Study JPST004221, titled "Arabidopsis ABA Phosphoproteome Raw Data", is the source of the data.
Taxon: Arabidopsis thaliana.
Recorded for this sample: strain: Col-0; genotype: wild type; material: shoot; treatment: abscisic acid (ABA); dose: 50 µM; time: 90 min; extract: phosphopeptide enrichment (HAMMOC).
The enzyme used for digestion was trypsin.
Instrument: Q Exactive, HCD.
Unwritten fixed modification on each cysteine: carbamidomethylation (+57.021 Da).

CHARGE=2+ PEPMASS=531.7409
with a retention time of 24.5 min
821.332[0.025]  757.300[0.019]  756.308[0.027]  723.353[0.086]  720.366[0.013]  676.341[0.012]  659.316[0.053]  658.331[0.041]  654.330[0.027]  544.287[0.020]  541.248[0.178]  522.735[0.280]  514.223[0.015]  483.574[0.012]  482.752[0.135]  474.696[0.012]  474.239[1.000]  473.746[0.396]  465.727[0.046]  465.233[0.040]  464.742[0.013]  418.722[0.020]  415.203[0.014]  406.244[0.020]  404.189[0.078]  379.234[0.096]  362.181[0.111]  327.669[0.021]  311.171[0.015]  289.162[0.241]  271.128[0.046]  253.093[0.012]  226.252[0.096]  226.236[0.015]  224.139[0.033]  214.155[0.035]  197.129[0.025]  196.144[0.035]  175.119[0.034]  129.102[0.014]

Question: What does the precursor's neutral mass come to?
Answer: 1061.467 Da, from (m/z − 1.00728) × 2.

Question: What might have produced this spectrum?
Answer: QLS(+79.97)IHDNR
Est. probability: 99%

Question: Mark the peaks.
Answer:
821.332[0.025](y6)  757.300[0.019](?)  756.308[0.027](b6-H2O)  723.353[0.086](y6-H3PO4)  720.366[0.013](?)  676.341[0.012](b6-H3PO4)  659.316[0.053](?)  658.331[0.041](?)  654.330[0.027](y5)  544.287[0.020](?)  541.248[0.178](y4)  522.735[0.280](p-H2O++)  514.223[0.015](?)  483.574[0.012](?)  482.752[0.135](p-H3PO4++)  474.696[0.012](?)  474.239[1.000](?)  473.746[0.396](?)  465.727[0.046](?)  465.233[0.040](?)  464.742[0.013](?)  418.722[0.020](y7-H3PO4++)  415.203[0.014](?)  406.244[0.020](?)  404.189[0.078](y3)  379.234[0.096](?)  362.181[0.111](y6-H3PO4++)  327.669[0.021](y5++)  311.171[0.015](b3-H3PO4)  289.162[0.241](y2)  271.128[0.046](y4++)  253.093[0.012](int. HD)  226.252[0.096](?)  226.236[0.015](?)  224.139[0.033](b2-H2O)  214.155[0.035](a2)  197.129[0.025](?)  196.144[0.035](?)  175.119[0.034](y1)  129.102[0.014](?)

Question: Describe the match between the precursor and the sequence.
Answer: A theoretical m/z of 531.7400 puts the error at +1.6 ppm.

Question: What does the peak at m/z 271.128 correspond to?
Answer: mz=271.128; ion=y4++; description=the last 4 residues (HDNR), charge 2+